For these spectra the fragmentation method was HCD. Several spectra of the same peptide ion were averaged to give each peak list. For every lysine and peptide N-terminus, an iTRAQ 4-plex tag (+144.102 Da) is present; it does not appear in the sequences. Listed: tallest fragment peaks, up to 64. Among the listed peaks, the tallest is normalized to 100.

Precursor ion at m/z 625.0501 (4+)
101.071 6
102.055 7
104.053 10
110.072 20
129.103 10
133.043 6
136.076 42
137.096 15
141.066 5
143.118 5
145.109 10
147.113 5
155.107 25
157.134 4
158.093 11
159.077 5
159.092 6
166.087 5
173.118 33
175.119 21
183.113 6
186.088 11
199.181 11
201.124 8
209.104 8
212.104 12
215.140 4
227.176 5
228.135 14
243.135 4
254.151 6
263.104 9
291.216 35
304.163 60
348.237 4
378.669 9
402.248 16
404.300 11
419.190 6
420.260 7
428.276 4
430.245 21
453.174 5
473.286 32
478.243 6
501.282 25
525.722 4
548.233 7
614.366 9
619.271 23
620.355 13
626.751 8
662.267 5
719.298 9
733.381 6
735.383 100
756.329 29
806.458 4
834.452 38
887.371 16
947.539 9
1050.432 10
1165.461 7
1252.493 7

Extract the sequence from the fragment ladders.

The uncharged mass of the precursor at m/z 625.0501 (4+) is 2496.171 Da.

Take water plus a proton (19.018) as the start and read the y series from the C-terminus:
y1 175.119: +156.101 = R
y2 304.163: +129.044 = E
y3 419.190: +115.027 = D
y4 548.233: +129.043 = E
y5 619.271: +71.038 = A
y6 756.329: +137.058 = H
y7 887.371: +131.042 = M
y8 1050.432: +163.061 = Y
y9 1165.461: +115.029 = D
y10 1252.493: +87.032 = S
Taking the last y ion from MH+ leaves 1244.69 = a gap of unknown composition

Reading the b ions from the N-terminus, with a proton (1.007) as the start:
b(n) 402.248: +401.241 = a gap (could be R + T, after taking off the terminal +144.10, in either order)
b(n) 473.286: +71.038 = A
b(n) 620.355: +147.069 = F
b(n) 735.383: +115.028 = D
b(n) 834.452: +99.069 = V
b(n) 947.539: +113.087 = L/I

b 947.539 plus y 1252.493 differs from the neutral mass plus two protons by 298.15 = a gap of unknown composition

Reading, N- to C-terminus: <gap 401.241>AFDVL<gap 298.15>SDYMHAEDER (unresolved stretches are given as masses). Mass does not tell L from I, so L stands for either.

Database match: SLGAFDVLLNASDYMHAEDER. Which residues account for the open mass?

Gap 401.241 -> (itraq4)-SLG (401.240)
Gap 298.15 -> LNA (298.164)
Total: 2496.171 Da calculated, 2496.171 Da from the precursor.

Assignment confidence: 0.99
Assigned peaks: 175.119: y1, 304.163: y2, 419.190: y3, 548.233: y4, 619.271: y5, 756.329: y6, 378.669: y6^2, 887.371: y7, 1050.432: y8, 525.722: y8^2, 1165.461: y9, 1252.493: y10, 626.751: y10^2, 662.267: y11^2, 719.298: y12^2, 402.248: b3, 473.286: b4, 620.355: b5, 735.383: b6, 834.452: b7, 947.539: b8, 158.093: y1-NH3, 806.458: a7, 141.066: internal AS-H2O, 159.077: internal AS, 186.088: internal NA, 199.181: internal LL-CO, 209.104: internal HA, 227.176: internal LL, 228.135: internal LN, 263.104: internal FD, 453.174: internal HAED, 102.055: imm E, 104.053: imm M, 110.072: imm H, 136.076: imm Y, 145.109: cleaved tag